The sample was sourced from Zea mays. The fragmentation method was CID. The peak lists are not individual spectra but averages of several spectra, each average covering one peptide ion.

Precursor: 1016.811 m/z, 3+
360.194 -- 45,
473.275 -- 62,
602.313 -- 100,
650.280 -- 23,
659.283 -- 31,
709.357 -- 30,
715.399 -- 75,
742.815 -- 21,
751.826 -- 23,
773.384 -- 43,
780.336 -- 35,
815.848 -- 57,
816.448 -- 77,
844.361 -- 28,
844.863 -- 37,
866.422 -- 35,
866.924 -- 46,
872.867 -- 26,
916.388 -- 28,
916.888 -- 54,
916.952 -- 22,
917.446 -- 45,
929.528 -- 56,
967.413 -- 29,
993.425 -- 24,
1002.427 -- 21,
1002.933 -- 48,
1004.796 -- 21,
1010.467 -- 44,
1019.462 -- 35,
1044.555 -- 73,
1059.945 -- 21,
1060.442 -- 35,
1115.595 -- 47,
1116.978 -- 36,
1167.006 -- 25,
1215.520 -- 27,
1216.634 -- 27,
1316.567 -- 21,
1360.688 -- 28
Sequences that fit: {"MVAHGPSFC(cam)DITWGAGGSTADLTLEIAN(deam)R": "likely", "MVAHGPSFC(cam)DITWGAGGSTADLTLEIANR(cit)": "long shot"}
The site of the modification is ambiguous.
Source protein: Methylenetetrahydrofolate reductase (NADH) 1 (Q9SE94) | Location: 41-69 | Species: Zea mays
Interpreted peaks (first sequence):
360.194 -- 45 none,
473.275 -- 62 none,
602.313 -- 100 none,
650.280 -- 23 none,
659.283 -- 31 none,
709.357 -- 30 none,
715.399 -- 75 none,
742.815 -- 21 b13-H2O^2,
751.826 -- 23 b13^2,
773.384 -- 43 none,
780.336 -- 35 b14^2,
815.848 -- 57 b15^2,
816.448 -- 77 none,
844.361 -- 28 b16^2,
844.863 -- 37 b16^2 iso1,
866.422 -- 35 none,
866.924 -- 46 y17^2,
872.867 -- 26 b17^2,
916.388 -- 28 b18^2,
916.888 -- 54 b18^2 iso1,
916.952 -- 22 none,
917.446 -- 45 y18^2,
929.528 -- 56 none,
967.413 -- 29 none,
993.425 -- 24 b20-H2O^2,
1002.427 -- 21 b20^2,
1002.933 -- 48 b20^2 iso1,
1004.796 -- 21 none,
1010.467 -- 44 none,
1019.462 -- 35 none,
1044.555 -- 73 none,
1059.945 -- 21 b21^2,
1060.442 -- 35 b21^2 iso1,
1115.595 -- 47 none,
1116.978 -- 36 none,
1167.006 -- 25 b23^2,
1215.520 -- 27 b11,
1216.634 -- 27 none,
1316.567 -- 21 b12,
1360.688 -- 28 none